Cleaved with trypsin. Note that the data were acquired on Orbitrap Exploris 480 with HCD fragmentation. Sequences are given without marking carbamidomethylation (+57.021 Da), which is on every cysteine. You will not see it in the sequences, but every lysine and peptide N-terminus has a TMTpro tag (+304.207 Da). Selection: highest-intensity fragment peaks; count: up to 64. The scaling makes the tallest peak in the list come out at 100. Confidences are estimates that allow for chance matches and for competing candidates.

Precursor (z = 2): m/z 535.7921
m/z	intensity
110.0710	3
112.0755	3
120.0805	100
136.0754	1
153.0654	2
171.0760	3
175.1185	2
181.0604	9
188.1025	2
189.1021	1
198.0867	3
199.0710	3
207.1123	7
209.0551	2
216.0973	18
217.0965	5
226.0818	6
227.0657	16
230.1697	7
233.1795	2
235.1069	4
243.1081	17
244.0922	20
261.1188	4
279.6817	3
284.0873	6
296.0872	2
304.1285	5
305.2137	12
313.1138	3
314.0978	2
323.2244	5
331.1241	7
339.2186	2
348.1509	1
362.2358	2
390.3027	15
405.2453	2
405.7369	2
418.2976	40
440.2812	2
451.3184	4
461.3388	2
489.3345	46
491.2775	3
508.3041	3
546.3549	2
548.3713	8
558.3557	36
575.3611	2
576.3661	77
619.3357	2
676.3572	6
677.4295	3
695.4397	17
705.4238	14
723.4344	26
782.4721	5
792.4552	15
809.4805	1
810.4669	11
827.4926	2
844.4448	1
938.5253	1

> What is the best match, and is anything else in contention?
IASFSQN
Conf.: 0.99
Alternative assignments: nothing close

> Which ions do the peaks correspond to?
261.1188 [y2], 348.1509 [y3], 418.2976 [b1], 489.3345 [b2], 576.3661 [b3], 723.4344 [b4], 810.4669 [b5], 938.5253 [b6], 243.1081 [y2-H2O], 244.0922 [y2-NH3], 331.1241 [y3-NH3], 558.3557 [b3-H2O], 705.4238 [b4-H2O], 792.4552 [b5-H2O], 390.3027 [a1], 461.3388 [a2], 548.3713 [a3], 695.4397 [a4], 782.4721 [a5], 188.1025 [internal SQ-CO], 198.0867 [internal SQ-H2O], 207.1123 [internal SF-CO], 216.0973 [internal SQ], 217.0965 [internal SF-H2O], 235.1069 [internal SF], 120.0805 [immonium F], 305.2137 [intact tag]